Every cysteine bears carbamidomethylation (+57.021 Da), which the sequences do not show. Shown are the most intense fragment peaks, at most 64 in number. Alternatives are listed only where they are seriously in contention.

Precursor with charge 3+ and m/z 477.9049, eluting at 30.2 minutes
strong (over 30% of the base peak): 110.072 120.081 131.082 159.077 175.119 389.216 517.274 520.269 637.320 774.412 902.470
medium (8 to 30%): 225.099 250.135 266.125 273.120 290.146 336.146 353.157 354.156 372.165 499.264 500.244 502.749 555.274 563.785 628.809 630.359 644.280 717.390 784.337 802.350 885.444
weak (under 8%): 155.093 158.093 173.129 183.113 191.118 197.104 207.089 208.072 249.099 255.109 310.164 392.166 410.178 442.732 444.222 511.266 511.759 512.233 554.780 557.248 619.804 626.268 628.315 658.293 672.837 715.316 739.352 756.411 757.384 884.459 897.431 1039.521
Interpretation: SAFSHQGSIQVDR - very strong, 99%
Precursor error: +1.8 ppm
Bonds covered: 12 of 12
Protein: Cytochrome P450 4A22 (CYP4A22, Q5TCH4)
Residues: 200-212
Taxon: Homo sapiens
Fragment ions:
y(1)	175.119
y(2)	290.146
y(3)	389.216
y(4)	517.274
y(5)	630.359
y(6)	717.390
y(7)	774.412
y(8)	902.470
y(9)	1039.521
y(9)++	520.269
y(10)++	563.785
y(11)++	637.320
y(12)++	672.837
b(2)	159.077
b(6)	658.293
b(7)	715.316
b(8)	802.350
y(1)-NH3	158.093
y(2)-NH3	273.120
y(4)-H2O	499.264
y(4)-NH3	500.244
y(4)-H2O++	250.135
y(7)-NH3	757.384
y(8)-H2O	884.459
y(8)-NH3	885.444
y(8)-H2O++	442.732
y(9)-H2O++	511.266
y(9)-NH3++	511.759
y(10)-H2O++	554.780
y(10)-NH3++	555.274
y(11)-H2O++	628.315
y(11)-NH3++	628.809
b(8)-H2O	784.337
b(9)-H2O	897.431
a(2)	131.082
SH-CO internal	197.104
SH-H2O internal	207.089
SH internal	225.099
HQ internal	266.125
SHQ internal	353.157
FSH-H2O internal	354.156
FSH internal	372.165
SHQG internal	410.178
Imm-H	110.072
Imm-F	120.081

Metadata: Origin (species): Homo sapiens. Cleaved with trypsin. The experiment used HCD for fragmentation.